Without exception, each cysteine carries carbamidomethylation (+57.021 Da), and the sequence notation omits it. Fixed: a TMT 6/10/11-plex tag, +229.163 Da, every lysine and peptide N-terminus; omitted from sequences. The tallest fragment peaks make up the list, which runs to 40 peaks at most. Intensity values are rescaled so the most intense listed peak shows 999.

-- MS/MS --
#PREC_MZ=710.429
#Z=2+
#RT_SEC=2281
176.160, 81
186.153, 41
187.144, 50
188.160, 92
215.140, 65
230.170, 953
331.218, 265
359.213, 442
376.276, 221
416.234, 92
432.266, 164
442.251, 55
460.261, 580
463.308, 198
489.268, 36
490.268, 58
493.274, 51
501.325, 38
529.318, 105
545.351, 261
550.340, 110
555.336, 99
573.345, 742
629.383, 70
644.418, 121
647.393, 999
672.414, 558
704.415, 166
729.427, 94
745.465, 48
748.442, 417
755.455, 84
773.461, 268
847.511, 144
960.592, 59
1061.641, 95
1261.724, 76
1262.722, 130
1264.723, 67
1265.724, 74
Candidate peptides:
1. ETLVTPSSK (99%)
Elemental formula: C57[13C]8H112N12[15N]2O20; Calculated monoisotopic mass: 1418.8386 Da; Bond coverage: 8 of 8; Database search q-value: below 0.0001; Organism: Mus musculus; Precursor neutral mass: 1418.843 Da; Residues the ladder does not order: none
Fragment annotation: 376.276 is y1, 463.308 is y2, 550.340 is y3, 647.393 is y4, 748.442 is y5, 847.511 is y6, 960.592 is y7, 1061.641 is y8, 359.213 is b1, 460.261 is b2, 573.345 is b3, 672.414 is b4, 773.461 is b5, 629.383 is y4-H2O, 442.251 is b2-H2O, 555.336 is b3-H2O, 755.455 is b5-H2O, 331.218 is a1, 432.266 is a2, 545.351 is a3, 644.418 is a4, 745.465 is a5, 187.144 is int(TL-CO), 215.140 is int(TL), 230.170 is cleaved tag

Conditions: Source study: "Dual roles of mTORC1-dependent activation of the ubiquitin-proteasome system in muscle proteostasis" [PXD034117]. The sample originates from Mus musculus. Sample details: material: skeletal muscle. Protease: trypsin. Run on Q Exactive HF.